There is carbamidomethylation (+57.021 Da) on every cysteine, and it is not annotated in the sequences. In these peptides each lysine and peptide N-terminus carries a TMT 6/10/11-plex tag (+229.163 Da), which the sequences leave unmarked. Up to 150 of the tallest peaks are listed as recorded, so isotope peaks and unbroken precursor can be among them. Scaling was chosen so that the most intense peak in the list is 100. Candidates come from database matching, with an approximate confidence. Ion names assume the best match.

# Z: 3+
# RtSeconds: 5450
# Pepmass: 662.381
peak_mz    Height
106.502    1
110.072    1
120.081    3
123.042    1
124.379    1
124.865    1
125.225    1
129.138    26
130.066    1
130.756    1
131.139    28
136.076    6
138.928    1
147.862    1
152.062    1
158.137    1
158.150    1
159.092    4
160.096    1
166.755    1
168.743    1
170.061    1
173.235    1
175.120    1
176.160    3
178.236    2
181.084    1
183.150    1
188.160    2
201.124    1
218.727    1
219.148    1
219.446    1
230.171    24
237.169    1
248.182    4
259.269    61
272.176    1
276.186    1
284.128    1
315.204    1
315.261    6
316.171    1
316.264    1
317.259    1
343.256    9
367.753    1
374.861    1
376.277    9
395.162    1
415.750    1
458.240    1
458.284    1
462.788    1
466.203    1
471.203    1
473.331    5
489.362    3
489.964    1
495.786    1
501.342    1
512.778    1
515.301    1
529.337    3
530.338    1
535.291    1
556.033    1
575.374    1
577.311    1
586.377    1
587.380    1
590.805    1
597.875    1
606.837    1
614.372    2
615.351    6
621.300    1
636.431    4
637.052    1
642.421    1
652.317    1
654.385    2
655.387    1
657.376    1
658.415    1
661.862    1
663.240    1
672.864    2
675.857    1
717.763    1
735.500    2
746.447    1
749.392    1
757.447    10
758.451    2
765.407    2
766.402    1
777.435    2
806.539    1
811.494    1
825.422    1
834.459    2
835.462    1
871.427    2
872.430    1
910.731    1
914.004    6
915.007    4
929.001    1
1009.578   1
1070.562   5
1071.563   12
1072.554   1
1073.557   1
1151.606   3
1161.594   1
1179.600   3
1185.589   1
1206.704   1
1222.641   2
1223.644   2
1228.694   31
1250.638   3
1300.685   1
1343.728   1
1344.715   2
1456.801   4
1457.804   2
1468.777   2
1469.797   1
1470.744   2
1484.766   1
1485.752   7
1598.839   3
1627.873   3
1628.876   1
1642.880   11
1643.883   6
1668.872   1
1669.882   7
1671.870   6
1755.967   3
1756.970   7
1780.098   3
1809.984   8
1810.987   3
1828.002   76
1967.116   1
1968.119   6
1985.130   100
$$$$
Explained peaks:
120.081 → immonium F
129.138 → reporter ion
131.139 → reporter ion
159.092 → immonium W
160.096 → immonium W isotope
230.171 → intact tag
315.261 → a1
316.264 → a1 isotope
343.256 → b1
376.277 → y1
489.362 → y2
501.342 → a2
529.337 → b2
530.338 → b2 isotope
636.431 → y3
642.421 → b3
735.500 → y4
806.539 → y5
1151.606 → a8
1161.594 → b8-H2O
1179.600 → b8
1206.704 → y9
1222.641 → a9
1223.644 → a9 isotope
1250.638 → b9
1343.728 → y10
1456.801 → y11
1457.804 → y11 isotope
1642.880 → y12
1643.883 → y12 isotope
1985.130 → precursor
Ranked matches:
1) LWIDGSQQAVFLK plus a sodium ion in place of a proton (+21.982 Da), site not determined (0.40)
2) none of these (0.60)
Observed mass: 1984.121 Da

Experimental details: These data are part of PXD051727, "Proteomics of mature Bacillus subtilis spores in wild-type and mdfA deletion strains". The analysed material came from Bacillus subtilis PY79. Sample conditions: strain: PY79; material: mature spores; extract: high pH reversed-phase peptide fraction; fraction: 7. Peptides were produced with trypsin as the protease. Run on Orbitrap Fusion.